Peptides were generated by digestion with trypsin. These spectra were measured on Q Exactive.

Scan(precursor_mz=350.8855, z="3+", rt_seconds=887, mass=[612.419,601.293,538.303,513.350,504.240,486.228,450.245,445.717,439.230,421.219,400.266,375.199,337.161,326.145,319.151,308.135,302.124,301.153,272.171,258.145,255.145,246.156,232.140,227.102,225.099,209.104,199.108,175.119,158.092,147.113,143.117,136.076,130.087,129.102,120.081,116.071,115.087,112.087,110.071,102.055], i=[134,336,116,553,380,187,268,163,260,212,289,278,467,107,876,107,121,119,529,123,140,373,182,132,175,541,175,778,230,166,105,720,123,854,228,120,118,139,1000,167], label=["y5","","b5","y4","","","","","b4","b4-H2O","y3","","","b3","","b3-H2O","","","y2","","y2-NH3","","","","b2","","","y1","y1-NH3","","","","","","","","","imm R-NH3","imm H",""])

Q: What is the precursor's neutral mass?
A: A neutral mass of 1049.635 Da follows from (m/z − 1.00728) × 3.

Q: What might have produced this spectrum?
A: HSTIVLKPR (confident, 99%)